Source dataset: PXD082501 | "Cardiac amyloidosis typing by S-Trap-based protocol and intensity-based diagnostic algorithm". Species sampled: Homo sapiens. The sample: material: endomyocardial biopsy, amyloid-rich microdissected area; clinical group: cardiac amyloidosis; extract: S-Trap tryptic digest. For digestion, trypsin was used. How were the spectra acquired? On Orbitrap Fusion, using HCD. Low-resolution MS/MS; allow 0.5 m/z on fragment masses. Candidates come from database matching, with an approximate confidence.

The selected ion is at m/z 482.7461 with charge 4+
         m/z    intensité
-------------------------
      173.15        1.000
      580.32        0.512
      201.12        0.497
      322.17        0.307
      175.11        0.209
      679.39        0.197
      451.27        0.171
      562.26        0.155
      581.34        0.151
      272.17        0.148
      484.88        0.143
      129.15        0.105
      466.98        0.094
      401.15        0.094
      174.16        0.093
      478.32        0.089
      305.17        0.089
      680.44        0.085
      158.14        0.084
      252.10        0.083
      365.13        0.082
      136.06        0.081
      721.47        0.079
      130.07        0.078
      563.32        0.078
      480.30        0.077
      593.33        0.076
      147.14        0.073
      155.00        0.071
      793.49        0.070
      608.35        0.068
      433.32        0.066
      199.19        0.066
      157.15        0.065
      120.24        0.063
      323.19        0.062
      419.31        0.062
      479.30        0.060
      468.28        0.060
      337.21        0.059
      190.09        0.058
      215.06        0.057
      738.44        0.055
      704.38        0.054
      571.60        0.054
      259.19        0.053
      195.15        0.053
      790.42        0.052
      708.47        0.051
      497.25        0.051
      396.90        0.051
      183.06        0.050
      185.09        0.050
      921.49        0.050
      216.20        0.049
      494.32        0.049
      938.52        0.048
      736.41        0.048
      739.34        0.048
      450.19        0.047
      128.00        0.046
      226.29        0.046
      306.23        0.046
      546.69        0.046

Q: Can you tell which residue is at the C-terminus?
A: The residue is arginine (R).

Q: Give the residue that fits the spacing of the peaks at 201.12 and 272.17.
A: Difference 71.05, in line with alanine (A) (residue mass 71.04).

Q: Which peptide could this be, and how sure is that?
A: SLAELGGHLDQQVEEFR
Estimated confidence: 0.99
Next best: nothing close

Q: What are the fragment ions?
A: 175.11 y_1, 322.17 y_2, 451.27 y_3, 580.32 y_4, 679.39 y_5, 468.28 y_7(2+), 201.12 b_2, 272.17 b_3, 401.15 b_4, 157.15 y_1-H2O, 158.14 y_1-NH3, 305.17 y_2-NH3, 433.32 y_3-H2O, 562.26 y_4-H2O, 790.42 y_6-NH3, 173.15 a_2, 478.32 p-H2O(4+), 581.34 y_4+i, 680.44 y_5+i

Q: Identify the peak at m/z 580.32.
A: The peak at m/z 580.32 comes from y_4, that is, the last 4 residues (EEFR), charge 1+.

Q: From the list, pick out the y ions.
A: y1, y2, y3, y4, y5 and y7.

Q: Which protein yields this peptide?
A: Apolipoprotein A-IV (APOA4, P06727), residues 288 to 304.

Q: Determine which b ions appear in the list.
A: b2, b3 and b4.